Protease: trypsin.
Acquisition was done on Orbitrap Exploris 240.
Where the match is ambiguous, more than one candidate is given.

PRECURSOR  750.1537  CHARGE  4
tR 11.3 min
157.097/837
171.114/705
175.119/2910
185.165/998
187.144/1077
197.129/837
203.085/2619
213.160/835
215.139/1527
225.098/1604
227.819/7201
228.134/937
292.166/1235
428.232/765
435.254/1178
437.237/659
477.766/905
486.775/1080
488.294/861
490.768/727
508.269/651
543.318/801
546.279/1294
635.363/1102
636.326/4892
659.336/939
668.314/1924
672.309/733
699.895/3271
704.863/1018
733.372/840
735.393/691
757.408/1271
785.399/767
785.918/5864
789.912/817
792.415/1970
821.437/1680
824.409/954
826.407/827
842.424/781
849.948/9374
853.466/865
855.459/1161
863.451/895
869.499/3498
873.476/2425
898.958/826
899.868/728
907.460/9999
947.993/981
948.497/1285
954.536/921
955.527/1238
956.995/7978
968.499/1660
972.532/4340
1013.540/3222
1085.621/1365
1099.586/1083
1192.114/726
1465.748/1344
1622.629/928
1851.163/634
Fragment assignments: 175.119 y1 +R, 699.895 y12(2+), 757.408 y13(2+) +D, 785.918 y14(2+) +G, 821.437 y15(2+) +A, 849.948 y16(2+) +G, 907.460 y17(2+) +D, 215.139 b2 +IT, 873.476 b8, 437.237 b8(2+), 972.532 b9 +V, 486.775 b9(2+), 1085.621 b10 +I, 543.318 b10(2+), 197.129 b2-18, 855.459 b8-18, 428.232 b8-18(2+), 477.766 b9-18(2+), 187.144 a2, 185.165 internal VI-28, 213.160 internal VI
Rank 1: ITVSKENTVIVDGAGDANQIAERVTQIR
Reliability: strong
Bonds covered: 11 of 27
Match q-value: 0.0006
Neutral mass: 2996.586 Da
Residues the ladder does not order: I1-T2, V3-T8, A17-I27